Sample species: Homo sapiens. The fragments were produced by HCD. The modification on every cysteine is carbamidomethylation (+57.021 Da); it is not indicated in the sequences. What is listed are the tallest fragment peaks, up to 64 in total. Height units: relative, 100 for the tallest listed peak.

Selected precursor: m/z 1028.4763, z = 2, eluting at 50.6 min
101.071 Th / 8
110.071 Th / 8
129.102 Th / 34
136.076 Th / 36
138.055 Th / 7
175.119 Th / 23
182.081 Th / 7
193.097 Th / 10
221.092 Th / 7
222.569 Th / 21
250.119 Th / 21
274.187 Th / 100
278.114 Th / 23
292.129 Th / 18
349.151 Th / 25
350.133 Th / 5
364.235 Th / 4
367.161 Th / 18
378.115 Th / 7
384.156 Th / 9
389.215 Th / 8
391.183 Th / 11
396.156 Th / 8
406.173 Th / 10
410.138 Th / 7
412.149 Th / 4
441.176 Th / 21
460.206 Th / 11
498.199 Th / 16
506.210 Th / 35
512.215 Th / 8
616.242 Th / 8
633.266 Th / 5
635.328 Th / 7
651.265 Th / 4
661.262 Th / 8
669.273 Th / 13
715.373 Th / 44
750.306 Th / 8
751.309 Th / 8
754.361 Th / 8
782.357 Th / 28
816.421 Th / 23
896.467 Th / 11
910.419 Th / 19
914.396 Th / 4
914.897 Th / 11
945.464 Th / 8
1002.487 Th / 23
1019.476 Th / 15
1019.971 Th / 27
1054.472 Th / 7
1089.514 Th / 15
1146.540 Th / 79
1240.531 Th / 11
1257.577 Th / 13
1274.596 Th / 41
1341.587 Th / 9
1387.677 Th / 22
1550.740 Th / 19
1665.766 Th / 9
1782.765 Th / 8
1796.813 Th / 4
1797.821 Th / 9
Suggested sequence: KMMDYLQGSGETPQTDVR (prob. 99%)
Elemental formula: C85H138N24O31S2 | Calculated mass: 2054.9401 Da | Share of listed intensity explained: 66% | Cleavages seen: 14 of 17 | From protein: Neutral alpha-glucosidase AB (GANAB, Q14697) | Protein positions: 337-354 | Protein's organism: Homo sapiens | Neutral mass: 2054.938 Da
Assigned peaks: 175.119 (y1); 274.187 (y2); 389.215 (y3); 715.373 (y6); 816.421 (y7); 945.464 (y8); 1002.487 (y9); 1089.514 (y10); 1146.540 (y11); 1274.596 (y12); 1387.677 (y13); 1550.740 (y14); 1665.766 (y15); 1796.813 (y16); 391.183 (b3); 506.210 (b4); 669.273 (b5); 782.357 (b6); 910.419 (b7); 1054.472 (b9); 1240.531 (b11); 1341.587 (b12); 1782.765 (b16); 1257.577 (y12-17); 651.265 (b5-18); 754.361 (a6); 1019.476 (precursor-18^2); 1019.971 (precursor-17^2); 378.115 (int MMD); 410.138 (int MDY); 101.071 (immonium Q); 136.076 (immonium Y); 1797.821 (y16 13C)